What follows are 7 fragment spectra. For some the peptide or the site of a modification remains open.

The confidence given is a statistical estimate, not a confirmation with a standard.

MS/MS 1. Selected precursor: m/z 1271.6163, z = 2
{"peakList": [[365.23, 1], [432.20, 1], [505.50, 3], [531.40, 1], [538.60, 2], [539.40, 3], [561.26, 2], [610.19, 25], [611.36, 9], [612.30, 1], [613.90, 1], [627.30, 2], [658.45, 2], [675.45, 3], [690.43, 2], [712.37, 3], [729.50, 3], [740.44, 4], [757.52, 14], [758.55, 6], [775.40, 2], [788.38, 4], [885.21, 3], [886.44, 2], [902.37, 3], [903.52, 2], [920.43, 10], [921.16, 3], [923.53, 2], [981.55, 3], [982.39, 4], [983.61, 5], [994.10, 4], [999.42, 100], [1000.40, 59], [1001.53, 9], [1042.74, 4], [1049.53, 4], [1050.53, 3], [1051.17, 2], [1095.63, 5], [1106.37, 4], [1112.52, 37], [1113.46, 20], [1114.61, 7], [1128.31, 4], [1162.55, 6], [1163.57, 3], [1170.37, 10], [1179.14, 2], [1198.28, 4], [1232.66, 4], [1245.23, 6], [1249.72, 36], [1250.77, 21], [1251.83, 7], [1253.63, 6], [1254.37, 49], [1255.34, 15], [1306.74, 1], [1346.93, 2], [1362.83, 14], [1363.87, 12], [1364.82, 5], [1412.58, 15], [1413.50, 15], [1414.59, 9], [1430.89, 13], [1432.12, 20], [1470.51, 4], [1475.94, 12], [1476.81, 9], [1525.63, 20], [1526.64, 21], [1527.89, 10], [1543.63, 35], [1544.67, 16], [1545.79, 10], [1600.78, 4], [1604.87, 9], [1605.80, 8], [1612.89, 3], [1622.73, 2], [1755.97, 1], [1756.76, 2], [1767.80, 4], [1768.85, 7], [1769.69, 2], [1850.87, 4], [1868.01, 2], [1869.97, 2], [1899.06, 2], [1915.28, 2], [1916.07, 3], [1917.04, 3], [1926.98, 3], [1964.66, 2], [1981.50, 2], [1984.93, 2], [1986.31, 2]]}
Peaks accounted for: {"y5": 675.45, "y6": 788.38, "y7": 902.37, "y8": 999.42, "y9": 1112.52, "y10": 1249.72, "y11": 1362.83, "y12": 1475.94, "y13": 1604.87, "y14": 1767.80, "b11": 1430.89, "b12": 1543.63, "b15": 1868.01, "y8-H2O": 981.55, "y9-NH3": 1095.63, "y10-NH3": 1232.66, "b4-H2O": 539.40, "b5-H2O": 610.19, "b6-H2O": 757.52, "b7-H2O": 920.43, "b8-H2O": 1049.53, "b9-H2O": 1162.55, "b11-H2O": 1412.58, "b12-H2O": 1525.63, "b12-NH3": 1526.64, "b15-NH3": 1850.87, "a13": 1612.89, "y7 isotope": 903.52, "y8 isotope": 1000.40, "y9 isotope": 1113.46, "y10 isotope": 1250.77, "y11 isotope": 1363.87, "y12 isotope": 1476.81, "b12 isotope": 1544.67, "y13 isotope": 1605.80}
Assignment: E[Carbamidomethyl]QQNAFYEILHLPNLNEEQR (favoured)
Measured neutral mass: 2541.218 Da

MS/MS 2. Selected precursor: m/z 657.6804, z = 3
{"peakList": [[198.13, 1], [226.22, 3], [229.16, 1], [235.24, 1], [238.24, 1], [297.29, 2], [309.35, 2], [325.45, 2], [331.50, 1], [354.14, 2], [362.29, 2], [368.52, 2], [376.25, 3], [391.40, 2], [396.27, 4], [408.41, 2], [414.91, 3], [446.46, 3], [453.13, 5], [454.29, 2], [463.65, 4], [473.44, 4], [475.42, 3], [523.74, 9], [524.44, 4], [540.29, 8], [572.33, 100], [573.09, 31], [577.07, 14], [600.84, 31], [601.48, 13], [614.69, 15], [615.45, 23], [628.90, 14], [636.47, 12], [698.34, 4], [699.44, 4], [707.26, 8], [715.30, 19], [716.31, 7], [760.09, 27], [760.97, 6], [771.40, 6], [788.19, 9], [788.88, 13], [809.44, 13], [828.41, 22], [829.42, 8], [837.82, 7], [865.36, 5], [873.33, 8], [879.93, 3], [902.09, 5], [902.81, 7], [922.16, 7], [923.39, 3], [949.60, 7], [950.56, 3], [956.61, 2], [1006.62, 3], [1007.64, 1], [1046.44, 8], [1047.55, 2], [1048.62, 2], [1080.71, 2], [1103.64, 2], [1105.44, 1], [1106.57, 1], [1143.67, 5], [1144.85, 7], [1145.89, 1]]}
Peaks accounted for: {"y3": 376.25, "y8": 949.60, "y8++": 475.42, "y9": 1046.44, "y9++": 523.74, "y10": 1143.67, "y10++": 572.33, "y11++": 628.90, "y13++": 760.09, "y14++": 809.44, "y14+++": 540.29, "y15++": 873.33, "y16++": 922.16, "b2": 226.22, "b3": 354.14, "b4": 453.13, "b6": 715.30, "b7": 828.41, "b6-NH3": 698.34, "b6 isotope": 716.31, "b7 isotope": 829.42, "y8 isotope": 950.56, "y9 isotope": 1047.55}
Assignment: [Carbamidomethyl]-APQVYVLPPPAEEM[Oxidation]TKK (favoured)
Measured neutral mass: 1970.019 Da

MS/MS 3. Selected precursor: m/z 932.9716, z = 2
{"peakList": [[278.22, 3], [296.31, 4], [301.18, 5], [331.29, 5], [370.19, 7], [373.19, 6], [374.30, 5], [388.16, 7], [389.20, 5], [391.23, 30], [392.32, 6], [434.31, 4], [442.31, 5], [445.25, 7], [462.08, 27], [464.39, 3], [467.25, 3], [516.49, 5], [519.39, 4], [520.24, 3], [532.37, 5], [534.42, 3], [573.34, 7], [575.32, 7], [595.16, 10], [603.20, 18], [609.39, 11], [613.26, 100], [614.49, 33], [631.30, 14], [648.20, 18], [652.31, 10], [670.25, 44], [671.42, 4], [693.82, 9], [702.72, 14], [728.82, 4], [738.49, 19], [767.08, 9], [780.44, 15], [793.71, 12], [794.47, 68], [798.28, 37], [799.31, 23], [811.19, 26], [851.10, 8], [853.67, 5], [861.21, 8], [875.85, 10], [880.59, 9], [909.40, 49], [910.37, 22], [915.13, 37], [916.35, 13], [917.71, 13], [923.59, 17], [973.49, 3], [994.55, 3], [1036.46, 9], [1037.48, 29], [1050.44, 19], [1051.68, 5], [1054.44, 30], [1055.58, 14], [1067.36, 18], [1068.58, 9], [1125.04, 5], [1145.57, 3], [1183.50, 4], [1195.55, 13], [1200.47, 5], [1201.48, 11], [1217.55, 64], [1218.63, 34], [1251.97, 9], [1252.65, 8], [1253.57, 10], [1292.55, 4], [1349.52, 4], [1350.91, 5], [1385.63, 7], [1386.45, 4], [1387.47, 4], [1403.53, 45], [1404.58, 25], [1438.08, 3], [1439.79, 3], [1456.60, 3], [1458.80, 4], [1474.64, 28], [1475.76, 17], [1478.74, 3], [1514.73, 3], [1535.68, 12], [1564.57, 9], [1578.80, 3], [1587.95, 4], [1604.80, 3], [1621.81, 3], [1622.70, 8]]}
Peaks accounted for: -
Assignment: unknown
Measured neutral mass: 1863.929 Da

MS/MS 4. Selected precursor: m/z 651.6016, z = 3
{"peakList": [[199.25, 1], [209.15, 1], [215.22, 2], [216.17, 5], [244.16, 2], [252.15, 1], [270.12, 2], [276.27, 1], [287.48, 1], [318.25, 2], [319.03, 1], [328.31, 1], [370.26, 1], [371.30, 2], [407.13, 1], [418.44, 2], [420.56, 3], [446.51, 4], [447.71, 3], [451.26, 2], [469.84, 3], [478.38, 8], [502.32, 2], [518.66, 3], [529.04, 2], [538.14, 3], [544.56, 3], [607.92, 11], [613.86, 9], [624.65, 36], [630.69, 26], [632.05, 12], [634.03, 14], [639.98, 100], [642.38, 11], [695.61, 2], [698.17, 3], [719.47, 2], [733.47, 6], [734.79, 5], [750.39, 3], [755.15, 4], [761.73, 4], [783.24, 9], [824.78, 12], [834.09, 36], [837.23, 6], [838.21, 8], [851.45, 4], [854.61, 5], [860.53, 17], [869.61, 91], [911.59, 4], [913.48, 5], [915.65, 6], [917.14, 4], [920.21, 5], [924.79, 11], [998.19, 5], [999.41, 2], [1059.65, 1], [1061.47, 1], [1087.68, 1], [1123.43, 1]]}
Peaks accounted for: -
Assignment: unassigned
Measured neutral mass: 1951.783 Da

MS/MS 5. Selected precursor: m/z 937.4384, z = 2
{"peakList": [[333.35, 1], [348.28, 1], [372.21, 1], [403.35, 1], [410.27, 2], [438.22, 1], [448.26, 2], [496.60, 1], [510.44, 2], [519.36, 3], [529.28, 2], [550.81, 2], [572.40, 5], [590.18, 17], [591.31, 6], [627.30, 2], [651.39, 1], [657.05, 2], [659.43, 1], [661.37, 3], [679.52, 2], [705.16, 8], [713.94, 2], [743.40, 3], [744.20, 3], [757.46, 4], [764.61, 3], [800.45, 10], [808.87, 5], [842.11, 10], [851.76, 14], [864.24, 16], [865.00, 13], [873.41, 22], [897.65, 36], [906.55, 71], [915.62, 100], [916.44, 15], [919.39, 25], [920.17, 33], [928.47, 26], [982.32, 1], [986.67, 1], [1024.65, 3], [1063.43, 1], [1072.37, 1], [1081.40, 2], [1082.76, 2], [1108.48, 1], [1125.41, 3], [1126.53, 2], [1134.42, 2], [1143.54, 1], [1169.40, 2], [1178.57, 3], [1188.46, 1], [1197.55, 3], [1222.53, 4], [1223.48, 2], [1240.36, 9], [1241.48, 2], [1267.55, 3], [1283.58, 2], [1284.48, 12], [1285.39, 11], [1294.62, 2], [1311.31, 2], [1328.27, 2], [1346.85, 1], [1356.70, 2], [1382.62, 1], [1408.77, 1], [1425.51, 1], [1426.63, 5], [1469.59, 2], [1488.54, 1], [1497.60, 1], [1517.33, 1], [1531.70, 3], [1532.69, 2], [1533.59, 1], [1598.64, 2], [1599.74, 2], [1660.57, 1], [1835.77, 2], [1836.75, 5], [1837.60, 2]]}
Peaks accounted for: {"y5": 519.36, "y6": 590.18, "y7": 705.16, "y15": 1531.70, "b11": 1169.40, "b12": 1284.48, "b14": 1426.63, "b17++": 864.24, "y11-H2O": 1125.41, "y15-H2O++": 757.46, "b12-NH3": 1267.55, "p-H2O++": 928.47, "y6 isotope": 591.31, "y11-H2O isotope": 1126.53, "b12 isotope": 1285.39, "y15 isotope": 1532.69}
Assignment: TLKGETTTEAVDAATAEK + a calcium ion in place of two protons (+37.947 Da) (site open) (probable)
Measured neutral mass: 1872.862 Da

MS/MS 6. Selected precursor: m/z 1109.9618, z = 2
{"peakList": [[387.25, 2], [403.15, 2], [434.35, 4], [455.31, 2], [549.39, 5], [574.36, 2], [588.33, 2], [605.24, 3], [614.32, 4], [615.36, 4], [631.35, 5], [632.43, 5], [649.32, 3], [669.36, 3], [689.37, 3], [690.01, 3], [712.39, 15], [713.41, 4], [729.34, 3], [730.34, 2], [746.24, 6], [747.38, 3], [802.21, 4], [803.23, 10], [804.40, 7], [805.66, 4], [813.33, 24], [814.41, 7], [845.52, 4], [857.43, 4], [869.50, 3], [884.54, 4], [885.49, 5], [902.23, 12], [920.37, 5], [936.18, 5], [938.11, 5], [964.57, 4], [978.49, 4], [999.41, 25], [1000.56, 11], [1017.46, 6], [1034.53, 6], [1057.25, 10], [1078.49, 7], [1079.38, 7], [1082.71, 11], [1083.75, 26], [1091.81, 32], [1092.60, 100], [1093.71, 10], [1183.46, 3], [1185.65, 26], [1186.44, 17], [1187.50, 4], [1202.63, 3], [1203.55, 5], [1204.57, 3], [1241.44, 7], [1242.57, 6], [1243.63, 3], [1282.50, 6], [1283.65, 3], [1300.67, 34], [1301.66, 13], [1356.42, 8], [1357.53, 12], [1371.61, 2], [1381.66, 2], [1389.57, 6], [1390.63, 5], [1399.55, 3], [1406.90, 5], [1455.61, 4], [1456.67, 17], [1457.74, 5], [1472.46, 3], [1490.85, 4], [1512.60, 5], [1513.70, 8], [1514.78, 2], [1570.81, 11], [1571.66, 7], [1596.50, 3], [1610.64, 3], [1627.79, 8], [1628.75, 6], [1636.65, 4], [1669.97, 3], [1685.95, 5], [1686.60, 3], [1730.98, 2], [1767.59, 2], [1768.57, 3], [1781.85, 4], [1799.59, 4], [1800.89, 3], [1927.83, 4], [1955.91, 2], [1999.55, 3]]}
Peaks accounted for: {"y4": 434.35, "y5": 549.39, "y6": 712.39, "y7": 813.33, "y8": 999.41, "y10": 1185.65, "y11": 1300.67, "y12": 1399.55, "y13": 1456.67, "y14": 1570.81, "b5": 649.32, "b9": 1034.53, "b10": 1091.81, "y12-H2O": 1381.66, "y16-H2O": 1781.85, "b3-NH3": 403.15, "b5-H2O": 631.35, "b6-NH3": 746.24, "b7-NH3": 803.23, "b8-NH3": 902.23, "b11-H2O": 1202.63, "b11-NH3": 1203.55, "b12-NH3": 1389.57, "y6 isotope": 713.41, "b6-NH3 isotope": 747.38, "y7 isotope": 814.41, "y8 isotope": 1000.56, "b11-NH3 isotope": 1204.57, "y11 isotope": 1301.66, "b12-NH3 isotope": 1390.63, "y13 isotope": 1457.74, "y14 isotope": 1571.66}
Assignment: [Carbamidomethyl]-QYANDNGVDGEWTYDDATK (outside chance); else QYAND[Carbamidomethyl]NGVDGEWTYDDATK (outside chance)
Positional isomers that this scan does not fully resolve.
Measured neutral mass: 2217.909 Da

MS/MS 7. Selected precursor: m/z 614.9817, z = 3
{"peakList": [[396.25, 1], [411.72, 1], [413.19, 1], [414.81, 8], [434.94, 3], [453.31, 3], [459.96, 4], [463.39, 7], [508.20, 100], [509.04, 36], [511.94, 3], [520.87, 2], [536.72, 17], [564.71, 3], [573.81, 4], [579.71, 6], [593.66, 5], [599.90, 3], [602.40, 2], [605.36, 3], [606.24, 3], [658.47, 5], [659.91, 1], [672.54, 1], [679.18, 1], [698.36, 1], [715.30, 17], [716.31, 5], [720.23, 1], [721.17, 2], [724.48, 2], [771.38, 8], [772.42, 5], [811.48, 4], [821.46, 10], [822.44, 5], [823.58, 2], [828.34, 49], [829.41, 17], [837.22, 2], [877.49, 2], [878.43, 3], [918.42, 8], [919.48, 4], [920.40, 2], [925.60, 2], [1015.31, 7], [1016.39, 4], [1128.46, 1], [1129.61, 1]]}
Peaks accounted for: {"y7": 821.46, "y8": 918.42, "y8++": 459.96, "y9": 1015.31, "y9++": 508.20, "y10++": 564.71, "b4": 453.31, "b6": 715.30, "b7": 828.34, "b7++": 414.81, "b8++": 463.39, "b9++": 511.94, "b7-NH3": 811.48, "b6 isotope": 716.31, "y7 isotope": 822.44, "b7 isotope": 829.41, "y8 isotope": 919.48, "y9 isotope": 1016.39}
Assignment: [Carbamidomethyl]-APQVYVLPPPAEEM[Oxidation]TK (outside chance)
Measured neutral mass: 1841.923 Da

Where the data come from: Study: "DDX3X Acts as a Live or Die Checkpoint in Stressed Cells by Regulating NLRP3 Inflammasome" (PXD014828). The material is from Mus musculus. Cleavage enzyme: trypsin. Acquired on Q Exactive. Low-resolution MS/MS; allow 0.5 m/z on fragment masses.